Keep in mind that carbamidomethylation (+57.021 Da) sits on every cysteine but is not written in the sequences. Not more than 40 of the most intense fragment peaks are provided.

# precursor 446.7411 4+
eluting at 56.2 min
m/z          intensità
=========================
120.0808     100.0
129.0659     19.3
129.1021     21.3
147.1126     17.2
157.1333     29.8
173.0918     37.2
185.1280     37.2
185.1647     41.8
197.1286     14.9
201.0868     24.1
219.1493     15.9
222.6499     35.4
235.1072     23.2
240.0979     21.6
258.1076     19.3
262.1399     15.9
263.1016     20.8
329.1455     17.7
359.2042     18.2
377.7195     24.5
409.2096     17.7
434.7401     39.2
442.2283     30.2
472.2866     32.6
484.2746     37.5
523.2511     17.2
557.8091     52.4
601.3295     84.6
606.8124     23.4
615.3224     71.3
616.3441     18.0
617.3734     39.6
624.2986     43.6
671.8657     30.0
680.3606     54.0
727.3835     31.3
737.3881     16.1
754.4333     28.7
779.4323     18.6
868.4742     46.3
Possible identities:
  IAEQLDFVNHNVRTK [99%]
Modified residues: none; Molecular formula: C78H126N24O24; Mass error: -1.3 ppm; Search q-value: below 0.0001; Measured neutral mass: 1782.935 Da; Order not shown by the fragments: I1-A2, E3-Q4, N11-T14
Marked peaks:
y1: 147.11
y5: 617.37
y6: 754.43
y6 2+: 377.72
y7: 868.47
y7 2+: 434.74
y8 2+: 484.27
y9 2+: 557.81
y10 2+: 615.32
y11 2+: 671.87
b2: 185.13
b4: 442.23
y1-H2O: 129.10
y10-NH3 2+: 606.81
y12-NH3 2+: 727.38
a2: 157.13
int(AE-CO): 173.09
int(AE): 201.09
int(DF-CO): 235.11
int(EQ-H2O): 240.10
int(EQ): 258.11
int(DF): 263.10
int(AEQ): 329.15
F immonium: 120.08

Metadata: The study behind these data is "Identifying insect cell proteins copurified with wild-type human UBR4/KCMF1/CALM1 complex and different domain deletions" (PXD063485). The specimen is from Trichoplusia ni. Recorded for this sample: strain: High Five cells; material: purified recombinant human UBR4/KCMF1/CALM1 complex with copurified insect proteins; extract: HisTrap affinity and size-exclusion purification. Digest: trypsin. Peptides were fragmented with HCD and the spectra were recorded on Orbitrap Exploris 480.